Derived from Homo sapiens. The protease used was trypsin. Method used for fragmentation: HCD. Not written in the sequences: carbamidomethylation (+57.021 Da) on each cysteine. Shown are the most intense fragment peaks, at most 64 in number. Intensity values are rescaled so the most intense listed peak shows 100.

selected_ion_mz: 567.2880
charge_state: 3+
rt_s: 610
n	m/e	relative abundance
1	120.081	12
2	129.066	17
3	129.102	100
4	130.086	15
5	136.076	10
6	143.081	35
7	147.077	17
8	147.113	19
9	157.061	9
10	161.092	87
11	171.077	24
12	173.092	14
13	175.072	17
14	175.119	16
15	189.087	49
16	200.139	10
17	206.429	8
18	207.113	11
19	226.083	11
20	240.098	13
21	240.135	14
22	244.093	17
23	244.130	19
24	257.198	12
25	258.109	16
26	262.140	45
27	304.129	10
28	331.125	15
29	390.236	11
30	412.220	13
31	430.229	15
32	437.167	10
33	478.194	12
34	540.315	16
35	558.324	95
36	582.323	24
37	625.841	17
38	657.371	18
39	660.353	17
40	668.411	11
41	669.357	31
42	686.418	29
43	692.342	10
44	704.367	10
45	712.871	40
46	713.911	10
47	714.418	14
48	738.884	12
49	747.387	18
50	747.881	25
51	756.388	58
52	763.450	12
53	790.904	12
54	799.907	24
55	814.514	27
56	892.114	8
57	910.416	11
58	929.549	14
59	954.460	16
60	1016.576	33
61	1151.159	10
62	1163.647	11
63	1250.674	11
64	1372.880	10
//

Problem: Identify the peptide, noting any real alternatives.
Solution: TSSSSSFSDKKPAKDK (confident, 99%)

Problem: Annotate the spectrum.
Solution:
120.081 imm. F
129.102 y1-H2O
130.086 y1-NH3
147.077 internal SS-CO
147.113 y1
157.061 internal SS-H2O
161.092 a2
171.077 b2-H2O
175.072 internal SS
189.087 b2
200.139 internal AK
244.130 y2-H2O
257.198 internal KK
258.109 b3-H2O
262.140 y2
390.236 y3
412.220 internal PAKD
437.167 internal SFSD
540.315 y5-H2O
558.324 y5
582.323 y10++
625.841 y11++
660.353 y12-H2O++
668.411 y6-H2O
669.357 y12++
686.418 y6
704.367 y13-NH3++
712.871 y13++
747.387 y14-H2O++
747.881 y14-NH3++
756.388 y14++
790.904 y15-H2O++
799.907 y15++
814.514 y7
929.549 y8
1016.576 y9
1163.647 y10
1250.674 y11

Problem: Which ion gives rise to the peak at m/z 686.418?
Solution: The annotation at m/z 686.418 is y6, which stands for the last 6 residues (KPAKDK), charge 1+.